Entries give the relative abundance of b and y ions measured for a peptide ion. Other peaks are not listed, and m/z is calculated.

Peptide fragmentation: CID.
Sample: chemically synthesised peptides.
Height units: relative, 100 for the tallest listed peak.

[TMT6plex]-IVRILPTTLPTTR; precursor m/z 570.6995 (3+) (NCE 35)
175.119	10	y1
237.637	4	y4(2+)
299.716	39	b3(2+)
343.254	12	b1
356.258	18	b4(2+)
377.214	4	y3
395.227	2	y7(2+)
412.800	31	b5(2+)
442.323	6	b2
443.753	12	y8(2+)
461.326	4	b6(2+)
474.267	43	y4
511.850	8	b7(2+)
562.374	25	b8(2+)
587.351	12	y5
598.424	2	b3
618.916	100	b9(2+)
667.442	10	b10(2+)
684.422	14	y12(2+)
688.399	20	y6
711.508	2	b4
717.966	25	b11(2+)
768.490	31	b12(2+)
789.446	12	y7
824.592	8	b5
886.499	59	y8
999.583	6	y9
1112.667	6	y10
1123.740	2	b8
1236.824	10	b9

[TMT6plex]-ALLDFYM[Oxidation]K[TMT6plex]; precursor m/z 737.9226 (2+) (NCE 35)
301.207	16	b1
376.276	9	y1
414.291	22	b2
523.311	5	y2
527.375	23	b3
587.823	1	y7(2+)
642.402	100	b4
686.374	8	y3
789.471	13	b5
833.443	52	y4
948.470	19	y5
952.534	13	b6
1061.554	12	y6
1099.570	5	b7
1174.638	9	y7

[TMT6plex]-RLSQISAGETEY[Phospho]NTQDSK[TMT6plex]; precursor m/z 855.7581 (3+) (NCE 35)
357.727	5	b4(2+)
376.276	8	y1
386.271	3	b1
414.269	5	b5(2+)
457.785	8	b6(2+)
463.308	26	y2
493.303	6	b7(2+)
499.355	4	b2
521.814	6	b8(2+)
578.335	14	y3
586.387	19	b3
636.859	6	b10(2+)
697.806	4	y9(2+)
701.380	19	b11(2+)
706.393	14	y4
714.446	13	b4
762.327	2	y10(2+)
790.838	4	y11(2+)
807.441	54	y5
822.895	100	b12(2+)
826.356	6	y12(2+)
827.530	13	b5
869.872	1	y13(2+)
879.917	14	b13(2+)
914.562	5	b6
921.484	20	y6
926.414	2	y14(2+)
930.441	3	b14(2+)
985.599	14	b7
990.443	2	y15(2+)
994.470	9	b15(2+)
1033.959	2	y16(2+)
1042.621	9	b8
1051.983	25	b16(2+)
1090.501	4	y17(2+)
1095.499	3	b17(2+)
1164.514	7	y7
1171.663	4	b9
1272.711	2	b10
1293.556	4	y8
1394.604	4	y9
1401.754	1	b11
1580.668	2	y11

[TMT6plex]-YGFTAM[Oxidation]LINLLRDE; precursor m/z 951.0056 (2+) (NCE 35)
759.400	25	y6
769.408	25	b5
819.966	25	b12(2+)
877.479	100	b13(2+)

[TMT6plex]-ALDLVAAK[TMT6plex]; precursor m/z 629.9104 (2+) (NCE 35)
301.207	16	b1
376.276	24	y1
414.291	12	b2
447.313	20	y2
518.350	44	y3
529.318	100	b3
617.418	25	y4
642.402	25	b4
730.502	76	y5
741.471	33	b5
812.508	20	b6
845.529	23	y6
883.545	23	b7
958.613	19	y7

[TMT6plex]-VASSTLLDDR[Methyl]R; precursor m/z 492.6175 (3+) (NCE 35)
173.121	100	y2(2+)
175.119	12	y1
230.635	74	y3(2+)
288.148	4	y4(2+)
329.239	11	b1
345.236	15	y2
400.276	6	b2
401.233	9	y6(2+)
451.756	4	y7(2+)
460.263	6	y3
487.308	38	b3
538.788	5	y9(2+)
574.340	22	b4
575.290	10	y4
651.367	30	b10(2+)
675.387	29	b5
688.374	3	y5
788.472	20	b6
901.556	4	b7
902.505	3	y7
1016.583	25	b8
1131.609	53	b9

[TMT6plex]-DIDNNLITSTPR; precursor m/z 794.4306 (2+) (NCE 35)
272.172	4	y2
345.197	25	b1
373.219	3	y3
458.281	14	b2
460.251	5	y4
561.299	16	y5
573.308	87	b3
674.383	10	y6
687.351	7	b4
787.467	8	y7
801.394	15	b5
901.510	7	y8
914.478	27	b6
1015.553	100	y9
1027.562	26	b7
1128.610	10	b8
1130.580	21	y10
1215.642	4	b9
1243.664	25	y11
1316.690	5	b10
1413.742	4	b11

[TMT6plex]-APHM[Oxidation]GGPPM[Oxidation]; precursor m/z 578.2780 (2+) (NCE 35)
166.053	7	y1
263.106	20	y2
301.207	24	b1
341.681	7	b4(2+)
360.159	100	y3
370.192	6	b5(2+)
379.652	1	y7(2+)
398.260	36	b2
417.180	16	y4
428.178	3	y8(2+)
447.229	34	b7(2+)
474.202	18	y5
495.755	57	b8(2+)
535.319	63	b3
621.237	22	y6
682.354	24	b4
739.376	16	b5
758.296	3	y7
796.397	98	b6
855.349	18	y8
893.450	11	b7
990.503	23	b8

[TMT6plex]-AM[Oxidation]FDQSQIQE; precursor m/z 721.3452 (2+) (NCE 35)
276.119	26	y2
301.207	2	b1
389.203	19	y3
448.243	4	b2
517.262	5	y4
595.311	9	b3
604.294	12	y5
710.338	5	b4
838.397	26	b5
847.379	5	y7
925.429	11	b6
994.448	4	y8
1053.487	75	b7
1166.571	100	b8

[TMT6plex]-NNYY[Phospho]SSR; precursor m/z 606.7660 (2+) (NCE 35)
175.119	24	y1
262.151	21	y2
296.610	6	y4(2+)
344.213	52	b1
349.183	28	y3
378.142	12	y5(2+)
435.163	2	y6(2+)
458.256	51	b2
592.213	37	y4
621.319	60	b3
755.276	43	y5
864.349	100	b4
869.319	59	y6
951.381	44	b5
1038.413	71	b6

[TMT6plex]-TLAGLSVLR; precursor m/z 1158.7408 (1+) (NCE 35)
331.218	3	b1
444.302	15	b2
474.303	2	y4
515.339	24	b3
572.361	35	b4
587.388	2	y5
644.409	4	y6
685.445	53	b5
715.446	5	y7
772.477	67	b6
828.530	7	y8
871.545	54	b7
984.629	100	b8

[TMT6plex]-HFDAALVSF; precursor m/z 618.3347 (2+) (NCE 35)
253.118	13	y2
350.684	3	b4(2+)
352.187	4	y3
386.203	30	b5(2+)
442.745	100	b6(2+)
465.271	2	y4
492.279	38	b7(2+)
536.308	39	y5
629.324	1	b3
700.362	2	b4
771.399	16	b5
884.483	27	b6
983.551	23	b7

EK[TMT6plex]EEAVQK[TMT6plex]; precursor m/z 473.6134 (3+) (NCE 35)
244.158	6	b2(2+)
252.671	13	y2(2+)
302.205	24	y3(2+)
308.679	2	b3(2+)
337.724	7	y4(2+)
373.200	7	b4(2+)
376.276	52	y1
402.245	5	y5(2+)
408.719	32	b5(2+)
458.253	100	b6(2+)
466.766	20	y6(2+)
487.308	16	b2
504.334	74	y2
522.282	41	b7(2+)
603.403	14	y3
616.350	5	b3
645.395	5	y7(2+)
674.440	6	y4
745.393	7	b4
816.430	10	b5
915.498	4	b6